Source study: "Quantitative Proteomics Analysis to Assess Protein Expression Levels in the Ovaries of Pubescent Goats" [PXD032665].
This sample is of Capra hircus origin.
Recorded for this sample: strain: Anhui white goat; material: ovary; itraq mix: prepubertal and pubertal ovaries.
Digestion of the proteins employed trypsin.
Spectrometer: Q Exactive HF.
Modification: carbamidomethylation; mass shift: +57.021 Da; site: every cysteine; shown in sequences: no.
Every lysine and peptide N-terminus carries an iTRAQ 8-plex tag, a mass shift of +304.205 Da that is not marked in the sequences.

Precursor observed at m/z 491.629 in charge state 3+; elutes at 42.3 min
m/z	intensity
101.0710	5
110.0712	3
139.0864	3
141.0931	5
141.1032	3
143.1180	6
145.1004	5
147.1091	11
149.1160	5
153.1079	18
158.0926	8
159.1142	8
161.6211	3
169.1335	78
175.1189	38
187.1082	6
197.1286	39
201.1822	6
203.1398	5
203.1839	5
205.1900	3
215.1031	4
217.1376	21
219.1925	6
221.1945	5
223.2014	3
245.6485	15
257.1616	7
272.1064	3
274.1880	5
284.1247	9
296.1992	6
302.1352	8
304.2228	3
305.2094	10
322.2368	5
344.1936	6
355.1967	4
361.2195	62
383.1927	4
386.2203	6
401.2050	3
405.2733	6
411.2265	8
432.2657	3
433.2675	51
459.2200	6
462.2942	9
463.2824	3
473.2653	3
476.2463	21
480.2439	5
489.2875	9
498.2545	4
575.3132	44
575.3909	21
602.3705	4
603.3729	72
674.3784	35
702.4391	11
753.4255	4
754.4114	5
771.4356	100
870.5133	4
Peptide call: QGLVPVVN(+0.98)SVR - secure
PTMs: deamidation on N8
Molecular formula: C58[13C]7H113N18[15N]O19
Theoretical neutral mass: 1471.8665 Da
Order not fixed by the main ion series: G2-L3
Matched peaks: 771.44 = y7, 169.13 = internal VP-CO, 603.37 = b3, 361.22 = y3, 433.27 = b1, 575.31 = y5, 197.13 = internal VP, 175.12 = y1, 674.38 = y6, 476.25 = y4, 575.39 = a3, 702.44 = b4, 305.21 = intact tag, 462.29 = a2, 284.12 = internal VN(+0.98)S-H2O, 159.11 = internal SV-CO, 158.09 = y1-NH3, 302.14 = internal VN(+0.98)S, 411.23 = internal PVVN(+0.98), 257.16 = y2-NH3, 459.22 = y4-NH3, 344.19 = y3-NH3, 187.11 = internal SV, 405.27 = a1, 386.22 = y7++, 754.41 = y7-NH3, 274.19 = y2, 101.07 = Imm-Q, 753.43 = y7-H2O, 870.51 = y8, 498.25 = internal PVVN(+0.98)S, 215.10 = internal VN(+0.98), 473.27 = b2-NH3, 401.21 = internal VVN(+0.98)S